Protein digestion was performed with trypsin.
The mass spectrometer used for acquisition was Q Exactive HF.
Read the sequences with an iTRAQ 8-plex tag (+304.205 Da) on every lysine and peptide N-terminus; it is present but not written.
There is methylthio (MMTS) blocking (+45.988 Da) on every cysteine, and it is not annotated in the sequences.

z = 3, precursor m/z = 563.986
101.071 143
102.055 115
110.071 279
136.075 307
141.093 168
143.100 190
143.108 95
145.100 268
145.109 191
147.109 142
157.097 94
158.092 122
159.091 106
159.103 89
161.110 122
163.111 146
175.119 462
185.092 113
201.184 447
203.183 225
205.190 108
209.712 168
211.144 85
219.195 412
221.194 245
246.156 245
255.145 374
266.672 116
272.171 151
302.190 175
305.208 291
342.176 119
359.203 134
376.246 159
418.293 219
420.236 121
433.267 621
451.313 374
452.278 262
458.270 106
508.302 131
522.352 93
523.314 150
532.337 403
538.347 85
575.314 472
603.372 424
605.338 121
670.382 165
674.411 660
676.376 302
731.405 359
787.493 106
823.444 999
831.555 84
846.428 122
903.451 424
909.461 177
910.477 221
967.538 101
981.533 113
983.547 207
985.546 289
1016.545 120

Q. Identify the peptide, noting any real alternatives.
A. QVAALGDGVSLEAR (99%)

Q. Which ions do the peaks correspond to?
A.
101.071 Imm-Q
102.055 Imm-E
158.092 y1-NH3
175.119 y1
246.156 y2
433.267 b1
532.337 b2
575.314 y5
603.372 b3
674.411 b4
731.405 y7
787.493 b5
846.428 y8
903.451 y9
1016.545 y10